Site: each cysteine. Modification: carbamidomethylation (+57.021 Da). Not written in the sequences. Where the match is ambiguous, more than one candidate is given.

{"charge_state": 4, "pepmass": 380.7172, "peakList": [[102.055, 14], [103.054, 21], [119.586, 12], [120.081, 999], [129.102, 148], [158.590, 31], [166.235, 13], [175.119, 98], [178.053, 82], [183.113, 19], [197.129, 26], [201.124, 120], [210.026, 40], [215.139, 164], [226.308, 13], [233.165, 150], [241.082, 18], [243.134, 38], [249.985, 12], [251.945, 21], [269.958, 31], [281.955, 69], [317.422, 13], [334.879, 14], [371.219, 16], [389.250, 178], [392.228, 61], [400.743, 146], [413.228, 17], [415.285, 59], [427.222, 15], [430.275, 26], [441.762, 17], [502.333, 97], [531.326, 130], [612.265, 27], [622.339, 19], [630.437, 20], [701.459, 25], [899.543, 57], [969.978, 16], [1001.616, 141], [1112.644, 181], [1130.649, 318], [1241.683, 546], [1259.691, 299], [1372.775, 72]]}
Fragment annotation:
175.119  y1 +R
389.250  y3 +TL
502.333  y4 +I
701.459  y6 +AK
415.285  y7(2+) +K
1001.616  y9 +GD
1130.649  y10 +E
1259.691  y11 +E
1372.775  y12 +L
1112.644  y10-H2O
1241.683  y11-H2O
233.165  a2
197.129  internal IT-H2O
215.139  internal IT
243.134  internal LE
102.055  E immonium
120.081  F immonium
Candidates, best first:
1) FLEEGDKAKITLR - 0.99
Mods: none
Calculated monoisotopic mass: 1518.8406 Da
Precursor mass error: -0.6 ppm
Intensity explained: 73%
Cleavages seen: 9 of 12
Stretches of unproven order: G5-D6, A8-K9, T11-L12

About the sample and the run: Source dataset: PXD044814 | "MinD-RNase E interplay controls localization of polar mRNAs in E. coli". Taxonomy: Escherichia coli. Recorded for this sample: strain: chi1488 (minicell-producing); material: minicells (cell poles); extract: anti-GFP pull-down of MS2-GFP-bound RNA, on-bead tryptic digest. The proteins were cleaved with trypsin. Measured on Q Exactive Plus. Multiply charged fragments may be listed at their singly charged m/z, since the data were charge-deconvoluted.